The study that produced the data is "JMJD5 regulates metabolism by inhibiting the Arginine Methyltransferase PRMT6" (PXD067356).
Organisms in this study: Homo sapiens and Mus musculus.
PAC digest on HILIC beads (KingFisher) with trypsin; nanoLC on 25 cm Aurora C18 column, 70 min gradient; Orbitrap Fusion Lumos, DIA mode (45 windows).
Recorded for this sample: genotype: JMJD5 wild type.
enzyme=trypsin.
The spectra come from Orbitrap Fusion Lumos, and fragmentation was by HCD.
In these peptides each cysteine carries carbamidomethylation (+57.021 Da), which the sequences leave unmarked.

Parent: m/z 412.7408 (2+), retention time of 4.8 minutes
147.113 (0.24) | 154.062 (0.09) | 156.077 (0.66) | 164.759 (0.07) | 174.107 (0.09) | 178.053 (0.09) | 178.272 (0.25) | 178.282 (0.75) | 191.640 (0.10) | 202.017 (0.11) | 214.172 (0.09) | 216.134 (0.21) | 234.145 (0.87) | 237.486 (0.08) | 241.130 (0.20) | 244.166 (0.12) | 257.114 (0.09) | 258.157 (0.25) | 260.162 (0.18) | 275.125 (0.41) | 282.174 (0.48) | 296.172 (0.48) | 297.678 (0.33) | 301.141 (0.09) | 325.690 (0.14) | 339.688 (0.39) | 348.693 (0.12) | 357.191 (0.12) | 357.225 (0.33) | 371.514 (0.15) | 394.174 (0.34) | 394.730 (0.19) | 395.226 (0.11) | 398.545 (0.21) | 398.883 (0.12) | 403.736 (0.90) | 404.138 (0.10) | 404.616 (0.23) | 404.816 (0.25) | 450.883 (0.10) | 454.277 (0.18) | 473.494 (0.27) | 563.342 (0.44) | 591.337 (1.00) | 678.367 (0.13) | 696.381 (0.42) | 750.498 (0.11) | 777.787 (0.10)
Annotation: y1 = 147.113; y2-H2O = 216.134; y2 = 234.145; b2-NH3 = 241.130; b2 = 258.157; b5²⁺ = 296.172; b6²⁺ = 339.688; b3 = 357.225; precursor-H2O²⁺ = 403.736; b4 = 454.277; a5 = 563.342; b5 = 591.337; b6 = 678.367
First choice: TRVPHSK - very likely
Modifications: none | Formula: C35H61N13O10 | Matched intensity: 44% | Backbone bonds with an ion: 5 of 6 | Protein match: Cyclin-T1 (CCNT1, O60563) | Protein positions: 632-638 | Species: Homo sapiens | Neutral mass: 823.467 Da